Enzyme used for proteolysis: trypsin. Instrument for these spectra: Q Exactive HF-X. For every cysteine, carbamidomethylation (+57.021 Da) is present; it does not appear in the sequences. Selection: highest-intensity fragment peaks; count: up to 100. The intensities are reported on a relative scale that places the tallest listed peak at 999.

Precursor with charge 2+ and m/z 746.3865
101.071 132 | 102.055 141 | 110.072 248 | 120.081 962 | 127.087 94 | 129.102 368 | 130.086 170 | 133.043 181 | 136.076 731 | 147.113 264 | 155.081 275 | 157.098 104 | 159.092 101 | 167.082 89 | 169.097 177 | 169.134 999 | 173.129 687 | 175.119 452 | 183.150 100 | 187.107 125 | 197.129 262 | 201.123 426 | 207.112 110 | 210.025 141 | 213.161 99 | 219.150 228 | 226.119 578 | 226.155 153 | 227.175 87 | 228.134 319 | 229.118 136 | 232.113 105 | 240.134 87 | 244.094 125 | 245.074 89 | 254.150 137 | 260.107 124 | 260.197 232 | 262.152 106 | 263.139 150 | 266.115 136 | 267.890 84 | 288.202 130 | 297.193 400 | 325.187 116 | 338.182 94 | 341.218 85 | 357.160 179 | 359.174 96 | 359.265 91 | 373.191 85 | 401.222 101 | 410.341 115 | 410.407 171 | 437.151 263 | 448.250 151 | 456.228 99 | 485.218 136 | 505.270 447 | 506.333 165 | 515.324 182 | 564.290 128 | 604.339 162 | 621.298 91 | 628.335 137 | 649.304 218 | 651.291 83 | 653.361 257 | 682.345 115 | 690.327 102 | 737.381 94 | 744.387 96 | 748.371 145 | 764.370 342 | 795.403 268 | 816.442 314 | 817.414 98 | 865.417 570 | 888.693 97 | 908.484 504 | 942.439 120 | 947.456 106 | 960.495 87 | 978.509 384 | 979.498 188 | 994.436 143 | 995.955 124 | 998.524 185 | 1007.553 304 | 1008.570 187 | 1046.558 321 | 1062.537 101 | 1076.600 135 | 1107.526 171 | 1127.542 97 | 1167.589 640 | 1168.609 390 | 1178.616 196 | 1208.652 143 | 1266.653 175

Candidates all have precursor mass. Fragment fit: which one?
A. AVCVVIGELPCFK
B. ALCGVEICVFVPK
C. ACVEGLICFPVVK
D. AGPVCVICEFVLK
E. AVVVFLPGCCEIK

AGPVCVICEFVLK, option D. Matches (b and y ions) = 1 for A, 1 for B, 1 for C, 12 for D and 2 for E.

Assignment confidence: 0.99
Fragment matches: 101.07 -> a_2, 102.06 -> immonium E, 120.08 -> immonium F, 129.10 -> y_1-H2O, 130.09 -> y_1-NH3, 133.04 -> immonium C(cam), 147.11 -> y_1, 226.12 -> b_3, 254.15 -> int GPV, 260.20 -> y_2, 297.19 -> a_4, 325.19 -> b_4, 357.16 -> int PVC, 359.17 -> int VCV, 359.27 -> y_3, 373.19 -> int CVI, 437.15 -> int CEF, 456.23 -> int PVCV, 485.22 -> b_5, 506.33 -> y_4, 737.38 -> precursor-H2O^2+, 795.40 -> y_6, 908.48 -> y_7, 1007.55 -> y_8, 1167.59 -> y_9, 1266.65 -> y_10